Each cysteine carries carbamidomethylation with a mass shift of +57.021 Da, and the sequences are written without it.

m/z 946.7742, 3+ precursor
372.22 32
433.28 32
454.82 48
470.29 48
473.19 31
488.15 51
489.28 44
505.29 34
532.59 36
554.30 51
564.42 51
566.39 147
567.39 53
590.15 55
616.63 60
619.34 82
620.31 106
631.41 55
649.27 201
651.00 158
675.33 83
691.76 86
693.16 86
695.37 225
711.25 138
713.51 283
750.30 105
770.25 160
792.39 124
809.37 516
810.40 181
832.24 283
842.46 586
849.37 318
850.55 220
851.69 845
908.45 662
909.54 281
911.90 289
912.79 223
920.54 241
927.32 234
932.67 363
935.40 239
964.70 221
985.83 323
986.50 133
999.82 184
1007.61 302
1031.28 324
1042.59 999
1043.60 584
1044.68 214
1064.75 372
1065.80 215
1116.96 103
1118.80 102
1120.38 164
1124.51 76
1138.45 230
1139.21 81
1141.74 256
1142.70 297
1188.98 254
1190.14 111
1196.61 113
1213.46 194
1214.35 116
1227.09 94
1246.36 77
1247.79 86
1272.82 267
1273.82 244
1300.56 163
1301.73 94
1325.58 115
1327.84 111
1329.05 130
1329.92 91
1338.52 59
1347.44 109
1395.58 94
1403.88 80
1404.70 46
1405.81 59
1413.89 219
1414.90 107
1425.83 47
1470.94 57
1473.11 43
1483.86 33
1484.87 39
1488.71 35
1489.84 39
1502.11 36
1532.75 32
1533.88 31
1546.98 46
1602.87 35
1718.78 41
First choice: ALYDTFSAFGNILSCK[+43.0058]VVCDENGSK, 80%; or something else, 20%
Fragment ions:
* 454.82 = y8++
* 564.42 = b5
* 631.41 = y6-H2O
* 649.27 = y6
* 651.00 = b12++
* 711.25 = b6
* 713.51 = y12++
* 770.25 = y13++
* 792.39 = y7-NH3
* 809.37 = y7
* 810.40 = y7 isotope
* 908.45 = y8
* 909.54 = y8 isotope
* 911.90 = y16++
* 985.83 = y17++
* 1007.61 = y9
* 1064.75 = y19++
* 1138.45 = y20++
* 1188.98 = y21++
* 1246.36 = y22++
* 1300.56 = b12
* 1301.73 = b12 isotope
* 1327.84 = y23++
* 1338.52 = y11
* 1413.89 = b13
* 1414.90 = b13 isotope
* 1425.83 = y12
* 1483.86 = b14-NH3

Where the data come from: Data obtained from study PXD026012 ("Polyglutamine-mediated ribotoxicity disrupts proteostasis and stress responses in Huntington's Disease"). Species in the dataset: Homo sapiens and Mus musculus. Cleavage enzyme: trypsin. Fragment m/z values are accurate only to about 0.5.